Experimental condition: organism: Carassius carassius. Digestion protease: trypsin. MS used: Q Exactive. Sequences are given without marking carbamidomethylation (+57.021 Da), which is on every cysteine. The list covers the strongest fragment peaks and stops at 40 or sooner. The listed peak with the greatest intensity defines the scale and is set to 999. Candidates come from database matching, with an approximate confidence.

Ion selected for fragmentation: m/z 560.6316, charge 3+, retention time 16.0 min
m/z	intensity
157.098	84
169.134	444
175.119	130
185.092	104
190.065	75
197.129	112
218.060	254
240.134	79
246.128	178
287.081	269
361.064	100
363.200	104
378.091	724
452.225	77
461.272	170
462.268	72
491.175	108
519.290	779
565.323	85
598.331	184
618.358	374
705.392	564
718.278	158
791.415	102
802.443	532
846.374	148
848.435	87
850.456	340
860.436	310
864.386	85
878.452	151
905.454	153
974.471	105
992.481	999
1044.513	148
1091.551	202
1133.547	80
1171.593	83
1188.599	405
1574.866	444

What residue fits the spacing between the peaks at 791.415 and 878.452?
gap=87.037; residue=serine (S); residue mass=87.032

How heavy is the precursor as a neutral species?
In daltons, 1678.873, from (m/z − 1.00728) × 3.

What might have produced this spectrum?
KRFGTSGGSPSVGVTSR [confident]

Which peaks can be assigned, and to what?
* 175.119 = y1
* 363.200 = y3
* 462.268 = y4
* 519.290 = y5
* 618.358 = y6
* 705.392 = y7
* 791.415 = b8
* 802.443 = y8
* 850.456 = a9
* 860.436 = b9-H2O
* 878.452 = b9

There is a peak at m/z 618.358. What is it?
m/z 618.358 represents y6, namely the last 6 residues (VGVTSR), charge 1+.